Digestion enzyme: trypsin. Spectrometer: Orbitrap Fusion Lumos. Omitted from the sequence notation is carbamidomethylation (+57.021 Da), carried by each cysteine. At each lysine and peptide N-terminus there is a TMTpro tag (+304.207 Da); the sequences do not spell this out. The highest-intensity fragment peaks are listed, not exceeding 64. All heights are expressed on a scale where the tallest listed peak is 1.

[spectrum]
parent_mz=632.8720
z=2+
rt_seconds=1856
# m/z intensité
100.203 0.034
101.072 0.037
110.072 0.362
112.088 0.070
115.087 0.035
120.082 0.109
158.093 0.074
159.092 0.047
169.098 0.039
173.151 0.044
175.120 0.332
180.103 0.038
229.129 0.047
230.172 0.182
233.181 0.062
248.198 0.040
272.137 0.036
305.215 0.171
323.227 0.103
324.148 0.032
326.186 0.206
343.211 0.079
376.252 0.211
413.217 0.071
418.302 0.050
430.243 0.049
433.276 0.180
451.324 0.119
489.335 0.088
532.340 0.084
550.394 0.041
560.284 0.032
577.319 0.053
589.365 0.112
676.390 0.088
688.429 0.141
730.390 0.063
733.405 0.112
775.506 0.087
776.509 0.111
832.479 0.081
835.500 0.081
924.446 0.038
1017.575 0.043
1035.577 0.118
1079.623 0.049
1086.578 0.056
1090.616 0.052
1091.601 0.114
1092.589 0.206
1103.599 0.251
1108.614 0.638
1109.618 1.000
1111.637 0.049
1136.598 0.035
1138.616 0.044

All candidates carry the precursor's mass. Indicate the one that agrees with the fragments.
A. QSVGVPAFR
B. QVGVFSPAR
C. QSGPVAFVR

Candidate B, QVGVFSPAR. Matching b and y ions: 5 for A, 13 for B and 5 for C.

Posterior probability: 99%
Annotation:
immonium Q 101.072
immonium R-NH3 112.088
immonium F 120.082
y(1)-NH3 158.093
y(1) 175.120
y(2)-NH3 229.129
whole tag 305.215
y(3)-NH3 326.186
y(3) 343.211
y(4)-NH3 413.217
y(4) 430.243
b(1) 433.276
b(2) 532.340
y(5)-NH3 560.284
y(5) 577.319
b(3) 589.365
y(6) 676.390
b(4) 688.429
y(7) 733.405
y(8) 832.479
b(5) 835.500
b(8) 1090.616